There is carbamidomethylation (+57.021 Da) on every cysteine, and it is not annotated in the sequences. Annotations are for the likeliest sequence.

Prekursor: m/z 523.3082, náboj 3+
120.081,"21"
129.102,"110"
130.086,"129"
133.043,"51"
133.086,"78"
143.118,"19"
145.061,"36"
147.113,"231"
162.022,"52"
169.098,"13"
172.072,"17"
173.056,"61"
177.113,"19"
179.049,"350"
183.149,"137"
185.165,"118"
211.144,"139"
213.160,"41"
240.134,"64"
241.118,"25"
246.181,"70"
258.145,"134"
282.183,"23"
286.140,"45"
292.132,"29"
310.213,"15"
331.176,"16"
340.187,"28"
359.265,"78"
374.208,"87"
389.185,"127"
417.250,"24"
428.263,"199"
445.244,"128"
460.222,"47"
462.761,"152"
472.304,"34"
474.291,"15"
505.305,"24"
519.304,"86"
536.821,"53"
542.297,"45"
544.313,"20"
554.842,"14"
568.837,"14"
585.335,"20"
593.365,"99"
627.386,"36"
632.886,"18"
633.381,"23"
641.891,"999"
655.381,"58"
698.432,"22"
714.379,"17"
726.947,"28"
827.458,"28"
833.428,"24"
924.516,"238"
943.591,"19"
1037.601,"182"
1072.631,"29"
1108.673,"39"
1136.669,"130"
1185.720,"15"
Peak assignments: 129.102: y1-H2O, 130.086: y1-NH3, 145.061: a2, 147.113: y1, 173.056: b2, 183.149: internal IP-CO, 185.165: internal LV-CO, 211.144: internal IP, 213.160: internal LV, 246.181: y2, 258.145: a3, 286.140: b3, 340.187: internal PLE, 359.265: y3, 428.263: y11+++, 472.304: y8++, 474.291: y4, 536.821: y9++, 593.365: y10++, 632.886: y11-H2O++, 633.381: y11-NH3++, 641.891: y11++, 698.432: y12++, 726.947: y13++, 943.591: y8, 1072.631: y9, 1185.720: y10
Best hit: N(deam)GIPLELRTVDLVK
ID confidence: 99%
Runners-up: none found
Chemical formula: C70H122N18O22 | Monoisotopic mass: 1566.8981 Da | Bonds covered: 10 of 13 | Order not shown by the fragments: L7-V10

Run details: This one is from Homo sapiens. Sample conditions: method: Q Exactive, LC-MS/MS. Protein cleavage by trypsin. Dissociation method: HCD.